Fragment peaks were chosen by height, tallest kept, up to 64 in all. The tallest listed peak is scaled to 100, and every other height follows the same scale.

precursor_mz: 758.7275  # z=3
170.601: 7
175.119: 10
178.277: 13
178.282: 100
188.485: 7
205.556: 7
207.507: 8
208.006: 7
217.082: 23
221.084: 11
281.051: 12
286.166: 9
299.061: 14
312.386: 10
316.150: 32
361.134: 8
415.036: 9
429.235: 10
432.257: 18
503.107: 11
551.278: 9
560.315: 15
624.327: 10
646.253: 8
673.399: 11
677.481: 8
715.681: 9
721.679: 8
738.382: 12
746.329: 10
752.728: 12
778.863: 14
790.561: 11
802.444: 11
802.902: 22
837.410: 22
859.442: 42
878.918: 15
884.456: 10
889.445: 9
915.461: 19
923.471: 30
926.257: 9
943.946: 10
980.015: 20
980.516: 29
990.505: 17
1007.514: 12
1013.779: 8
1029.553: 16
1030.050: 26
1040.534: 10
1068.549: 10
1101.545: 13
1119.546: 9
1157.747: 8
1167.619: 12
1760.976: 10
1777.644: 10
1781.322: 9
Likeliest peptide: TDVLQLEDLKEGMELQGTVR
Probability: 0.99
Not ruled out: -
Mods: none; Molecular formula: C96H164N26O35S; Matched intensity: 45%; Backbone bonds with an ion: 14 of 19; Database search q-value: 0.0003; Protein match: Uncharacterized protein YdcI (ydcI, O31489); Protein's organism: Bacillus subtilis; Precursor neutral mass: 2273.161 Da; Stretches of unproven order: T1-D2, D8-L9, G12-M13, G17-V19
Fragment ions: 175.119 = y1 +R, 432.257 = y4 +GTV, 560.315 = y5 +Q, 673.399 = y6 +L, 802.444 = y7 +E, 990.505 = y9 +GM, 1119.546 = y10 +E, 624.327 = y11²⁺ +K, 738.382 = y13²⁺ +DL, 802.902 = y14²⁺ +E, 859.442 = y15²⁺ +L, 923.471 = y16²⁺ +Q, 980.015 = y17²⁺ +L, 1029.553 = y18²⁺ +V, 217.082 = b2 +TD, 316.150 = b3 +V, 429.235 = b4 +L, 1101.545 = y10-H2O, 551.278 = y10-H2O²⁺, 752.728 = p-H2O³⁺, 980.516 = y17²⁺ iso1, 1030.050 = y18²⁺ iso1

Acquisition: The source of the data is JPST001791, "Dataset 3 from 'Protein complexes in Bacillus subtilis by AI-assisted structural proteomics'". The sample originates from Bacillus subtilis subsp. subtilis str. 168. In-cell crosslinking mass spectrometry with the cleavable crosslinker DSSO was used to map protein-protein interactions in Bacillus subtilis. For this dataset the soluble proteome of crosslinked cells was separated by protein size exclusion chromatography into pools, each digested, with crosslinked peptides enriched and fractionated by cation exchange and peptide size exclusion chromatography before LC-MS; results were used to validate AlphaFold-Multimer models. Sample conditions: strain: 168; material: cells, soluble proteome; treatment: in-cell crosslinking with DSSO; extract: crosslinked peptides enriched by cation exchange and size exclusion chromatography. Digestion protease: trypsin. Spectra were acquired on Orbitrap Fusion Lumos.